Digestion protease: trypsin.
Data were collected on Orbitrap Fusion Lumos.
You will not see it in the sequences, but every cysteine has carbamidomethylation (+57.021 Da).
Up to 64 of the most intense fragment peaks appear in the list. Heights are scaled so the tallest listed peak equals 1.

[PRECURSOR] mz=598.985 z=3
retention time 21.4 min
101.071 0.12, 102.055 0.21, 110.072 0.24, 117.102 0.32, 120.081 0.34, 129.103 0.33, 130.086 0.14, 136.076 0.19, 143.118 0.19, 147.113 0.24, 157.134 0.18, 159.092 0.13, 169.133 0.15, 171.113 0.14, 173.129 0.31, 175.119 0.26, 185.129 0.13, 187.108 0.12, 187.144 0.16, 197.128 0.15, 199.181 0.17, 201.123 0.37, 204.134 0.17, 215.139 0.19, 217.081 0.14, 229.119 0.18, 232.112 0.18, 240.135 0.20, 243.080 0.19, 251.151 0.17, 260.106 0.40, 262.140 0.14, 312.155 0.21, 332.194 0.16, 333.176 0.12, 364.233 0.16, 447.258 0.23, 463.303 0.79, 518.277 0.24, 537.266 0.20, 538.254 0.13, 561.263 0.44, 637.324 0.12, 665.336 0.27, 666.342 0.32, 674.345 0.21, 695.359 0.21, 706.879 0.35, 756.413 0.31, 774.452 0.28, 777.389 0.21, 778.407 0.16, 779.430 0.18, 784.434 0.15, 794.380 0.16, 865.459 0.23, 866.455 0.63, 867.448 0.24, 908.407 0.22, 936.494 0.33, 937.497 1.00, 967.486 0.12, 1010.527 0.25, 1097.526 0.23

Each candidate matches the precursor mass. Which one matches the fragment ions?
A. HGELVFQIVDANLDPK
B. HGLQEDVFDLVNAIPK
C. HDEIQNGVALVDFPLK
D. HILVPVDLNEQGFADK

D; HILVPVDLNEQGFADK.

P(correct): 99%
Annotated peaks: 463.30 [b4] | 120.08 [Imm-F] | 129.10 [y1-H2O] | 774.45 [b7] | 665.34 [y6] | 110.07 [Imm-H] | 147.11 [y1] | 908.41 [y8] | 102.06 [Imm-E] | 312.16 [internal PVD] | 537.27 [y5] | 232.11 [y4-NH3(2+)] | 251.15 [b2] | 794.38 [y7] | 364.23 [b3] | 130.09 [y1-NH3] | 262.14 [y2] | 101.07 [Imm-Q] | 333.18 [y3]